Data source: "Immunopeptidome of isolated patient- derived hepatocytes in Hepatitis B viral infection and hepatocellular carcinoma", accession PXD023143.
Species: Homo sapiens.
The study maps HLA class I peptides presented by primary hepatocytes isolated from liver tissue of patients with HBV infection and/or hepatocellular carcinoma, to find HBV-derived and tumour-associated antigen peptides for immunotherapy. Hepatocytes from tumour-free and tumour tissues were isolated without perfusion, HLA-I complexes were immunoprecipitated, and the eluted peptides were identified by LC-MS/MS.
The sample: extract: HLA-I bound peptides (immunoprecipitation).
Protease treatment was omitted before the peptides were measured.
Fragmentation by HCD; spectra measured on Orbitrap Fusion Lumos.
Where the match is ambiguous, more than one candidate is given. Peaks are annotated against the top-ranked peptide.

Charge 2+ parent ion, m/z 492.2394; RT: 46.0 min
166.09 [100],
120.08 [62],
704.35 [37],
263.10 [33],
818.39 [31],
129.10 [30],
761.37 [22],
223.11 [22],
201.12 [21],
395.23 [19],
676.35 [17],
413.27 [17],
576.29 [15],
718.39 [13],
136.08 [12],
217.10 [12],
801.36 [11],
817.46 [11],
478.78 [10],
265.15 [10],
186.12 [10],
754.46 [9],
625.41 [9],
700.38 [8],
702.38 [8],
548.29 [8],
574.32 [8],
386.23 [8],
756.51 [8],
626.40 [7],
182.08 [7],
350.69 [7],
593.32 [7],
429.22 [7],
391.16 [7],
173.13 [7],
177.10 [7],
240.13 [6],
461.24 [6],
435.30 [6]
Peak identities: 166.09 [y1 +F], 223.11 [y2 +G], 429.22 [b4], 576.29 [b5 +F], 704.35 [b6 +Q], 761.37 [b7 +G], 818.39 [b8 +G], 391.16 [y4-NH3], 801.36 [b8-NH3], 548.29 [a5], 676.35 [a6], 120.08 [Imm-F]
Call: RQGSFQGGF
Probability: 0.99
Precursor error: +2.2 ppm; Matched intensity: 52%; Observed mass: 982.464 Da